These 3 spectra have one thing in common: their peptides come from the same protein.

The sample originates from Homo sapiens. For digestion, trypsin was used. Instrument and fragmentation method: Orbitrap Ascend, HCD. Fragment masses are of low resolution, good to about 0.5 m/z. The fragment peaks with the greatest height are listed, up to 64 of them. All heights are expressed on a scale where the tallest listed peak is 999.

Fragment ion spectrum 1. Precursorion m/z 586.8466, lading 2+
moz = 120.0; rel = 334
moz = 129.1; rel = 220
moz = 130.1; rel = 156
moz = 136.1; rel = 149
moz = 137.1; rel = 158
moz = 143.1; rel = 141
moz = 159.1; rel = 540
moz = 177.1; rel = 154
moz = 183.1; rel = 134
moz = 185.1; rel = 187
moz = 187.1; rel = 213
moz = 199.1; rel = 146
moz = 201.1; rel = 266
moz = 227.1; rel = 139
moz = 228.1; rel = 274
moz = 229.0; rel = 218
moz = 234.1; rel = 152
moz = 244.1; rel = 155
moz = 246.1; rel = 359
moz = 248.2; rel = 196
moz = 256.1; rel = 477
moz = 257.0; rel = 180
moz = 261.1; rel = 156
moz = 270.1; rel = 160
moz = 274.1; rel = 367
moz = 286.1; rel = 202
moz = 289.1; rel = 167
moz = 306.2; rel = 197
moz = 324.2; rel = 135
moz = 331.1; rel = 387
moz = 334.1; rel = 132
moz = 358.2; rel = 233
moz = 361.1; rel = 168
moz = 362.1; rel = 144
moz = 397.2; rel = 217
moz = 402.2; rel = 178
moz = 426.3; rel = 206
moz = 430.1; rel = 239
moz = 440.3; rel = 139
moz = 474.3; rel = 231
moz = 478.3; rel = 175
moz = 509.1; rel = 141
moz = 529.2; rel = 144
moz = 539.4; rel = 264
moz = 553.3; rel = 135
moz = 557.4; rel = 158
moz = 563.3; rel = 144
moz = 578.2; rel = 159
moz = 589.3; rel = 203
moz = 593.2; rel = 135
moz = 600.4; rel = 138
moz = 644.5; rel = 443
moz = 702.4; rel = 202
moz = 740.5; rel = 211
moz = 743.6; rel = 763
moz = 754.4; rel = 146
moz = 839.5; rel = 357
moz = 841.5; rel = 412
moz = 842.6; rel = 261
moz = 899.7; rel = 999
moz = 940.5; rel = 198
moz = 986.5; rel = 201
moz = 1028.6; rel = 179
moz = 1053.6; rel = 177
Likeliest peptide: [Carbamidomethyl]-SEGVVAVLLTK, probability 0.85; alternatively other, probability 0.15
Fragment annotation:
m/z 248.2: y2 +TK
m/z 361.1: y3 +L
m/z 474.3: y4 +L
m/z 644.5: y6 +AV
m/z 743.6: y7 +V
m/z 842.6: y8 +V
m/z 899.7: y9 +G
m/z 1028.6: y10 +E
m/z 274.1: b2 +[Carbamidomethyl]-SE
m/z 331.1: b3 +G
m/z 430.1: b4 +V
m/z 529.2: b5 +V
m/z 600.4: b6 +A
m/z 129.1: y1-H2O
m/z 256.1: b2-H2O
m/z 246.1: a2
m/z 402.2: a4

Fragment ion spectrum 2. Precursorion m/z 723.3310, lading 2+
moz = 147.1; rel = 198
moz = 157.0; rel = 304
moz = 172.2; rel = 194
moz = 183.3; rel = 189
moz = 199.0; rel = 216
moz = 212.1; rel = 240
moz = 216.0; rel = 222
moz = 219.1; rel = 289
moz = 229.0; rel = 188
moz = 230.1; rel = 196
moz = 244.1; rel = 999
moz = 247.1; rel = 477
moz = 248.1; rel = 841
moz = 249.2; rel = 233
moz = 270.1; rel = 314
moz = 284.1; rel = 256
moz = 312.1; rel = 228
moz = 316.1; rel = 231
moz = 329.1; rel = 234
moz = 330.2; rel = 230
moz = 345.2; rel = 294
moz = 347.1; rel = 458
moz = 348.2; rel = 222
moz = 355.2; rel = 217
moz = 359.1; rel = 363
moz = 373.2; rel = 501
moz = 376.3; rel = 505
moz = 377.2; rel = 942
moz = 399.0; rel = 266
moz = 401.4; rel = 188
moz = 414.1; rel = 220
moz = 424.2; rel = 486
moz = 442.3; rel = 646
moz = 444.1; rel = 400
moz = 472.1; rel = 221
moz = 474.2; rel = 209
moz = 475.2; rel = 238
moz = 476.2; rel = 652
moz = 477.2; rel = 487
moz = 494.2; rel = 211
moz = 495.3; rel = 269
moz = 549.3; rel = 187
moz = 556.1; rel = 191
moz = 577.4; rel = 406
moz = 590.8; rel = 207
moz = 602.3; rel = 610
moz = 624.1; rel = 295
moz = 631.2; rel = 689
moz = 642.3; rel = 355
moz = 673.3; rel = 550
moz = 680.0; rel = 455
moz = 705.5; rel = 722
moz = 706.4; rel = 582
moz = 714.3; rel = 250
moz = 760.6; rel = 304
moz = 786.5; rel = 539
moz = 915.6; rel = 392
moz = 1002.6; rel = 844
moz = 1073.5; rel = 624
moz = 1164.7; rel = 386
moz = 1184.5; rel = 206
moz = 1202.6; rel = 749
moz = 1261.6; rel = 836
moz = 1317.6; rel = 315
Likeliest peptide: [Carbamidomethyl]-ADEASELAC[Carbamidomethyl]PTPK, probability 0.85; alternatively other, probability 0.15
Fragment annotation:
m/z 147.1: y1 +K
m/z 442.3: y4 +PTP
m/z 602.3: y5 +C[Carbamidomethyl]
m/z 673.3: y6 +A
m/z 786.5: y7 +L
m/z 915.6: y8 +E
m/z 1002.6: y9 +S
m/z 1073.5: y10 +A
m/z 1202.6: y11 +E
m/z 1317.6: y12 +D
m/z 373.2: b3 +[Carbamidomethyl]-ADE
m/z 444.1: b4 +A
m/z 355.2: b3-H2O
m/z 642.3: b6-H2O
m/z 216.0: a2
m/z 244.1: b2 or y2
m/z 345.2: y3 or a3
m/z 1184.5: b11-H2O or y11-H2O
m/z 714.3: parent-H2O^2+

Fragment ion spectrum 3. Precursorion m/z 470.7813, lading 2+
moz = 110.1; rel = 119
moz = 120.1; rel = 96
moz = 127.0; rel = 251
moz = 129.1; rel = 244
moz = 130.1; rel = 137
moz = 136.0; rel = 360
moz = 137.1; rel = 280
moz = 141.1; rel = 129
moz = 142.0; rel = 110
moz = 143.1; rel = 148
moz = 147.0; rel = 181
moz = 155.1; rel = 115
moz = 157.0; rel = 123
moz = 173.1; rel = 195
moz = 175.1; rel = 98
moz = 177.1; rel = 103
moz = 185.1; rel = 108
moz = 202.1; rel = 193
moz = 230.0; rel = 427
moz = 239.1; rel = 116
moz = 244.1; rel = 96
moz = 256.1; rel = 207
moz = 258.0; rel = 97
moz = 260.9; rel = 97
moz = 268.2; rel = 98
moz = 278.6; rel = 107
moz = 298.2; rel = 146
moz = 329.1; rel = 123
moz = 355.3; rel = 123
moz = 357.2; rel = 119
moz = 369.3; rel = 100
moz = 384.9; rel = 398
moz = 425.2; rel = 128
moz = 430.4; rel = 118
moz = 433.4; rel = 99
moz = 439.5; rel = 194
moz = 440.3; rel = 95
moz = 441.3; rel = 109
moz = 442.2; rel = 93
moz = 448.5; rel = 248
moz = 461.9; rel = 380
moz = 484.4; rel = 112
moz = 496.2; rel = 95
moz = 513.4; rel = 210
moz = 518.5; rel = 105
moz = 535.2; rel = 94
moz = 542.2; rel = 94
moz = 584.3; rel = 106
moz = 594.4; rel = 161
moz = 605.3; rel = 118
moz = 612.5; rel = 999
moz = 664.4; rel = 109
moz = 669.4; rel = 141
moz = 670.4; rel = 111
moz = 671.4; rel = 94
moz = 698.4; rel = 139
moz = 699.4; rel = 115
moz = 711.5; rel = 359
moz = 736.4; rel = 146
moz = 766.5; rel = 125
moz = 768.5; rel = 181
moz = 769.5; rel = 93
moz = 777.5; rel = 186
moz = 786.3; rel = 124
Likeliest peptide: [Carbamidomethyl]-DGVVRPLK, probability 0.85; alternatively other, probability 0.15
Fragment annotation:
m/z 147.0: y1 +K
m/z 357.2: y3 +PL
m/z 513.4: y4 +R
m/z 612.5: y5 +V
m/z 711.5: y6 +V
m/z 768.5: y7 +G
m/z 384.9: y7^2+
m/z 173.1: b1 +[Carbamidomethyl]-D
m/z 230.0: b2 +G
m/z 329.1: b3 +V
m/z 584.3: b5 +VR
m/z 129.1: y1-H2O
m/z 664.4: b6-NH3
m/z 777.5: b7-NH3
m/z 202.1: a2
m/z 461.9: parent-H2O^2+
m/z 769.5: y7 isotope

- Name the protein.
  Fatty acid synthase (FASN, P49327).